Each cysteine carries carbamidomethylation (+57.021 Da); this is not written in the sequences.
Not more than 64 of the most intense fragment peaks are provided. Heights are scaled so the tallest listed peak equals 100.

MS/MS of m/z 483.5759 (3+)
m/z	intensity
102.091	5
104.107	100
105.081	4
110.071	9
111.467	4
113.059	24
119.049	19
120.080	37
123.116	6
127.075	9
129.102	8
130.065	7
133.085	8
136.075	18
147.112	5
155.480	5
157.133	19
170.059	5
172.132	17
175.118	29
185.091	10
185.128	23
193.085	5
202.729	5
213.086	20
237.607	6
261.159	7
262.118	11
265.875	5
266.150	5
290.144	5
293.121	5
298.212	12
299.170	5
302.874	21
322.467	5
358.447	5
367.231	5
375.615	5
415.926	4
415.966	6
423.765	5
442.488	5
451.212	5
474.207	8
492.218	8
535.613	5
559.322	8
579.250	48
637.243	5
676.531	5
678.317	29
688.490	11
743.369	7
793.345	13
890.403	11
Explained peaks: 175.118 y1 | 290.144 y2 | 492.218 y3 | 579.250 y4 | 678.317 y5 | 793.345 y6 | 890.403 y7 | 185.128 b2 | 298.212 b3 | 559.322 b5 | 474.207 y3-H2O | 237.607 y3-H2O++ | 157.133 a2 | 120.080 imm(F)
Match: LALFNPDVSW[Oxidation]DR
Reliability: 90%
Other candidates: none in contention
Modifications: oxidation on W10 | Elemental formula: C66H97N17O20 | Error: -2.6 ppm | Explained intensity: 37% | Protein match: Cytochrome c oxidase subunit NDUFA4 (Ndufa4, Q62425) | Location: 36-47 | Taxon: Mus musculus | Stretches of unproven order: L1-A2, F4-N5

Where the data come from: Origin (species): Mus musculus. Recorded for this sample: treatment: anti-DBT antibody pull-down. Proteins were cut into peptides with trypsin. Spectra were acquired by HCD fragmentation; the instrument was Q Exactive.